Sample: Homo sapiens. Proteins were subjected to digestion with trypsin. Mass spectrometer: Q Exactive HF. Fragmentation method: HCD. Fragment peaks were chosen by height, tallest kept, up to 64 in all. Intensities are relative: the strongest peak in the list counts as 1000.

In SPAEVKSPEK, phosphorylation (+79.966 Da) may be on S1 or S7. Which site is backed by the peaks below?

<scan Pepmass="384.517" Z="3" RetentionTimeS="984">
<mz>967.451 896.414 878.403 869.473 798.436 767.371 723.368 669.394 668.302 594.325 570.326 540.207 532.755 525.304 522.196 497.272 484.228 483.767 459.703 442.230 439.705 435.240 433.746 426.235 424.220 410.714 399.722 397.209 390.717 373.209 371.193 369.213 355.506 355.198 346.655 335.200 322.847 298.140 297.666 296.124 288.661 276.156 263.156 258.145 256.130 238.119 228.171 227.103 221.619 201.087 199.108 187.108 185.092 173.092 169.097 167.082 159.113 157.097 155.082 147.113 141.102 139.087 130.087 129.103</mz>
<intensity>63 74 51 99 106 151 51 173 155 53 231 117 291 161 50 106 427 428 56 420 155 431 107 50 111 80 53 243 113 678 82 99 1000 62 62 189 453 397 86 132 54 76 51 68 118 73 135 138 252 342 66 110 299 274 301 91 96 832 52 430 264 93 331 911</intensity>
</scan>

Ion(s) b2+ at 185.092, y8++ at 484.228 and y9++ at 532.755: match for S7, no match for S1. The answer is S7, corresponding to SPAEVKS[Phospho]PEK.

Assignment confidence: 0.99
Annotation:
* 129.10 = y1-H2O+
* 130.09 = y1-NH3+
* 141.10 = int(PA-CO)
* 147.11 = y1+
* 157.10 = a2+
* 167.08 = b2-H2O+
* 169.10 = int(PA)
* 173.09 = int(AE-CO)
* 185.09 = b2+
* 187.11 = y3++
* 199.11 = int(PE-CO)
* 201.09 = int(AE)
* 221.62 = y4-H3PO4++
* 227.10 = int(PE)
* 228.17 = int(VK)
* 238.12 = b3-H2O+
* 256.13 = b3+
* 258.15 = y2-H2O+
* 276.16 = y2+
* 297.67 = b6-H2O++
* 298.14 = int(PAE)
* 335.20 = y6-H3PO4++
* 355.20 = y3-H2O+
* 355.51 = y9+++
* 373.21 = y3+
* 397.21 = int(PAEV)
* 399.72 = y7-H3PO4++
* 435.24 = y8-H3PO4++
* 439.71 = y7-H2O++
* 442.23 = y4-H3PO4+
* 483.77 = y9-H3PO4++
* 484.23 = y8++
* 522.20 = y4-H2O+
* 525.30 = int(PAEVK)
* 532.76 = y9++
* 540.21 = y4+
* 570.33 = y5-H3PO4+
* 594.33 = b6-H2O+
* 668.30 = y5+
* 669.39 = y6-H3PO4+
* 767.37 = y6+
* 798.44 = y7-H3PO4+
* 869.47 = y8-H3PO4+
* 878.40 = y7-H2O+
* 896.41 = y7+
* 967.45 = y8+